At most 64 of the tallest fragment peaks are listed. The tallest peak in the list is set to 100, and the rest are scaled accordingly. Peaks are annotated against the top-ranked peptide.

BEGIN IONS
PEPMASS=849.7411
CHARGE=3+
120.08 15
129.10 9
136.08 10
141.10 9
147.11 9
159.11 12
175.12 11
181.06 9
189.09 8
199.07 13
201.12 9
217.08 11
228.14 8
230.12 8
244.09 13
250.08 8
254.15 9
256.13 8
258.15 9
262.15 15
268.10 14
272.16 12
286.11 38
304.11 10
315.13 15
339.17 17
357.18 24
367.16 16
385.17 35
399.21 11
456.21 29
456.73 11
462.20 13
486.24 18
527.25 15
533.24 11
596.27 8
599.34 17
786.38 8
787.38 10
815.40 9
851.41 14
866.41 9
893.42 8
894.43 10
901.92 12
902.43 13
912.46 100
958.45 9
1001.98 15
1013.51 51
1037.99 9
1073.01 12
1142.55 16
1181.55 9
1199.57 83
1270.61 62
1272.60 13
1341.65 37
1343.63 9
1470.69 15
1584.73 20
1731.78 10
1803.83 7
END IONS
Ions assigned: y(1) +R 175.12, y(2) +S 262.15, y(3) +H 399.21, y(4) +S 486.24, y(5) +L 599.34, y(7) +SE 815.40, y(8) +P 912.46, y(8)^2 456.73, y(9) +T 1013.51, y(10) +E 1142.55, y(11) +G 1199.57, y(12) +A 1270.61, y(13) +A 1341.65, y(14) +E 1470.69, y(15) +N 1584.73, y(16) +F 1731.78, y(16)^2 866.41, y(17)^2 +A 901.92, y(18)^2 +I 958.45, y(19)^2 +S 1001.98, y(21)^2 +AA 1073.01, b(2) +ES 217.08, b(3) +S 304.11, y(8)-H2O 894.43, y(11)-H2O 1181.55, y(17)-NH3^2 893.42, b(2)-H2O 199.07, b(3)-H2O 286.11, b(4)-H2O 385.17, b(5)-H2O 456.21, b(6)-H2O 527.25, a(2) 189.09, internal SI 201.12, internal AAS 230.12, internal NE 244.09, internal ASI-H2O 254.15, internal SVA 258.15, internal ASI 272.16, internal NEA 315.13, internal AFNE 462.20, F immonium 120.08
Suggested sequence: ESSVAASIAFNEAAGETPSELSHSR
Confidence: 99%
Runners-up: nothing close
Modifications: none
Elemental formula: C106H167N31O42
Theoretical neutral mass: 2546.1885 Da
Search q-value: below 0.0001
Source protein: Glycerol-3-phosphate acyltransferase, chloroplastic (ATS1, Q43307)
Taxon: Arabidopsis thaliana
Neutral mass: 2546.201 Da

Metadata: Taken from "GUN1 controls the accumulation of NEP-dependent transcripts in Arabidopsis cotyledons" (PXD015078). The sample was prepared from Arabidopsis thaliana. Soluble protein extracts from 6-day-old seedlings grown on plates with or without the plastid translation inhibitor lincomycin were analysed by DDA proteomics to find chloroplast transit peptide fragments. Wild type and gun1 mutants were compared; the runs here are wild type (Col-0) only. Sample conditions: strain: Col-0; genotype: wild type; material: seedlings (cotyledons); treatment: lincomycin; time: 6 days after sowing; extract: soluble protein fraction. Enzyme used for proteolysis: trypsin. Spectra from Q Exactive.